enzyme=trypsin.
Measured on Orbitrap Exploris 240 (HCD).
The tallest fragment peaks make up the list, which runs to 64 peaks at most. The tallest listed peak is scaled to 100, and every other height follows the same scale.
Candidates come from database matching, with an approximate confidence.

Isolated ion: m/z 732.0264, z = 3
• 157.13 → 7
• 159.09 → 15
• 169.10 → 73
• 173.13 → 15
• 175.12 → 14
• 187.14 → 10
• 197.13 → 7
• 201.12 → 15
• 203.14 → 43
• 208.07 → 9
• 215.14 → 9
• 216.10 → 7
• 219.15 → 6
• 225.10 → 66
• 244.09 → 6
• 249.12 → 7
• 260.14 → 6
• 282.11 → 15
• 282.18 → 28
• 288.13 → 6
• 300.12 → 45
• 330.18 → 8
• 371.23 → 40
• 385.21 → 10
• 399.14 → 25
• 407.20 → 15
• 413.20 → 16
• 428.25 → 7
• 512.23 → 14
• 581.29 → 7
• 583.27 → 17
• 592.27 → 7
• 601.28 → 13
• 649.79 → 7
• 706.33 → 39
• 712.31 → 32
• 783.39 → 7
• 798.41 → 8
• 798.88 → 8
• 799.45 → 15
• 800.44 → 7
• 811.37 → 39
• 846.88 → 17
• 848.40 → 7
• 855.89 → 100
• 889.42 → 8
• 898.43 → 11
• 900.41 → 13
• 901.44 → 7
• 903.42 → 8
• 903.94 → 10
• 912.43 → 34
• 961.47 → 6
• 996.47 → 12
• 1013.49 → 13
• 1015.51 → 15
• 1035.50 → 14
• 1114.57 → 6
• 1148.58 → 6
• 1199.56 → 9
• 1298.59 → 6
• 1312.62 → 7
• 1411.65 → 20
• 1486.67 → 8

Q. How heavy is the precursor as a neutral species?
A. It comes to 2193.057 Da, via (m/z − 1.00728) × 3.

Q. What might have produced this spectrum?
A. SHC[+71.0371]IAEVKEDDLPSDLPALA
Estimated confidence: almost certain

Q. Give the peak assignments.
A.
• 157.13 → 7 none
• 159.09 → 15 none
• 169.10 → 73 internal-PA
• 173.13 → 15 none
• 175.12 → 14 none
• 187.14 → 10 none
• 197.13 → 7 none
• 201.12 → 15 none
• 203.14 → 43 y2
• 208.07 → 9 none
• 215.14 → 9 none
• 216.10 → 7 none
• 219.15 → 6 none
• 225.10 → 66 b2
• 244.09 → 6 none
• 249.12 → 7 none
• 260.14 → 6 none
• 282.11 → 15 internal-PSD-H2O
• 282.18 → 28 internal-LPA
• 288.13 → 6 none
• 300.12 → 45 internal-PSD
• 330.18 → 8 none
• 371.23 → 40 y4
• 385.21 → 10 none
• 399.14 → 25 b3
• 407.20 → 15 none
• 413.20 → 16 internal-DLPS
• 428.25 → 7 internal-AEVK
• 512.23 → 14 b4
• 581.29 → 7 internal-PSDLPA
• 583.27 → 17 b5
• 592.27 → 7 b10^2
• 601.28 → 13 none
• 649.79 → 7 none
• 706.33 → 39 b12^2
• 712.31 → 32 b6
• 783.39 → 7 none
• 798.41 → 8 none
• 798.88 → 8 none
• 799.45 → 15 none
• 800.44 → 7 none
• 811.37 → 39 b7
• 846.88 → 17 b15-H2O^2
• 848.40 → 7 none
• 855.89 → 100 b15^2
• 889.42 → 8 none
• 898.43 → 11 none
• 900.41 → 13 none
• 901.44 → 7 none
• 903.42 → 8 b16-H2O^2
• 903.94 → 10 none
• 912.43 → 34 b16^2
• 961.47 → 6 none
• 996.47 → 12 b18^2
• 1013.49 → 13 none
• 1015.51 → 15 none
• 1035.50 → 14 none
• 1114.57 → 6 none
• 1148.58 → 6 none
• 1199.56 → 9 none
• 1298.59 → 6 none
• 1312.62 → 7 none
• 1411.65 → 20 b12
• 1486.67 → 8 none